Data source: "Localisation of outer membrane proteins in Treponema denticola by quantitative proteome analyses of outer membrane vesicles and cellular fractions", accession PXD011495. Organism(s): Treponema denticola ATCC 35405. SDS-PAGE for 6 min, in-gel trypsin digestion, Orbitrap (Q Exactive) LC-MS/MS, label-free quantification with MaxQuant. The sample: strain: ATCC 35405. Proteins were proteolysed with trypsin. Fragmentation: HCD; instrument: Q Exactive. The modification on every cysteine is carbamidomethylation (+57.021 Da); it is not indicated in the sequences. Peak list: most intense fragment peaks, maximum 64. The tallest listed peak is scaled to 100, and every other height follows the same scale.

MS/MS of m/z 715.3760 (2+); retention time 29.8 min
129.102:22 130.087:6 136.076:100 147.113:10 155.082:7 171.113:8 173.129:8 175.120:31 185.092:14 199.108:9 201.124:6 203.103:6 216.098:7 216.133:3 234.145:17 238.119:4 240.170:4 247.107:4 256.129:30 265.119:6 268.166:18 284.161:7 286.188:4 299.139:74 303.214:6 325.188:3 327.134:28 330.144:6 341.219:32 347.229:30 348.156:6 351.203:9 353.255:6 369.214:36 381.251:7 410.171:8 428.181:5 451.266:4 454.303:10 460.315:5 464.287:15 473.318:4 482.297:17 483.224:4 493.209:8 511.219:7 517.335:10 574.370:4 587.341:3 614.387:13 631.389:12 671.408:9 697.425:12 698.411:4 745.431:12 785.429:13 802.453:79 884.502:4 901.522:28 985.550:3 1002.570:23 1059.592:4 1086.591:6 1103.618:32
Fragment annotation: Y immonium (136.076), int AV (171.113), int TV-CO (173.129), y1 (175.120), int TT-H2O (185.092), int TV (201.124), int TT (203.103), int YT-H2O (247.107), int YT (265.119), y2-NH3 (286.188), a2 (299.139), y2 (303.214), b2 (327.134), b3-H2O (410.171), b3 (428.181), y9 2+ (451.266), y4 (473.318), b4-H2O (511.219), y5 (574.370), y6 (631.389), y7 (745.431), y8-NH3 (785.429), y8 (802.453), y9-NH3 (884.502), y9 (901.522), y10-NH3 (985.550), y10 (1002.570), y11-NH3 (1086.591), y11 (1103.618)
Proposed peptide: YYTTVGNGTAVKR
Confidence: 99%
Alternatives: none found
Calculated mass: 1428.7361 Da
Precursor mass error: +0.9 ppm
Explained intensity: 58%
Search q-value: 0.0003
Source protein: Glycine reductase complex selenoprotein GrdB2 (grdB-2, Q73KU8)
Neutral mass: 1428.737 Da
Order not shown by the fragments: A10-V11